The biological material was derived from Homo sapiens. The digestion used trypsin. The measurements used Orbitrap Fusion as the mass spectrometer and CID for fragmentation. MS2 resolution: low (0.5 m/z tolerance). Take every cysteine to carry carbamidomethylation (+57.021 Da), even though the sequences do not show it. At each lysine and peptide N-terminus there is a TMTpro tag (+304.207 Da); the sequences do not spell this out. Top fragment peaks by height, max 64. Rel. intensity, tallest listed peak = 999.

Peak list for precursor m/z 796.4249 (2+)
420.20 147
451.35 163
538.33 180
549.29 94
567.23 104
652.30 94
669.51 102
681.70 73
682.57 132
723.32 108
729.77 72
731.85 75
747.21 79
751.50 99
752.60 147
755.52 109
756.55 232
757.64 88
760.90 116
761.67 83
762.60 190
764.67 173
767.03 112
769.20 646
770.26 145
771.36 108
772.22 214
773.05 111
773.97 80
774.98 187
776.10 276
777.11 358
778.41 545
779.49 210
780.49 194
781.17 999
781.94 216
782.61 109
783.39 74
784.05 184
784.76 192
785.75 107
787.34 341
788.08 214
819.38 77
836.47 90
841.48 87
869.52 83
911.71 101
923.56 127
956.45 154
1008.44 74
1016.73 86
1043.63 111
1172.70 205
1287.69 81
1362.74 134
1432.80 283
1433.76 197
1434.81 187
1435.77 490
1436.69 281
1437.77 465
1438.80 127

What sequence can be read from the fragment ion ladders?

The uncharged mass of the precursor at m/z 796.4249 (2+) is 1590.835 Da.

For the y series, read from the C-terminus and start from water plus a proton (19.018):
y1 451.35: +432.33 = K(+304.21)
y2 538.33: +86.98 = S
y3 669.51: +131.18 = M
y4 756.55: +87.04 = S
y5 869.52: +112.97 = L/I
y6 956.45: +86.93 = S
y7 1043.63: +87.18 = S
y8 1172.70: +129.07 = E
Delta mass, final y ion to intact peptide (MH+): 419.14 = D with the terminal +304.21

Start at 1.007 (a proton) and follow the b series from the N-terminus:
b1 420.20: +419.19 = D with the terminal +304.21
b2 549.29: +129.09 = E
b4 723.32: +174.03 = possibly S + S
b5 836.47: +113.15 = L/I
b6 923.56: +87.09 = S
Last b ion to MH+ minus water: 650.27 = a stretch that the mass alone does not identify

The peptide in the match is DESSLSMSK, at 1590.842 Da by calculation. The steps do not tell L from I, so the letters chosen there are not shown by the ladders.

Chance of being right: 99%
Interpreted peaks: b1 at 420.20, y1 at 451.35, y2 at 538.33, b2 at 549.29, y3 at 669.51, b4 at 723.32, y4 at 756.55, y4 isotope at 757.64, parent-H2O^2+ at 787.34, b5-NH3 at 819.38, b5 at 836.47, y5 at 869.52, b6 at 923.56, y6 at 956.45, y7 at 1043.63, y8 at 1172.70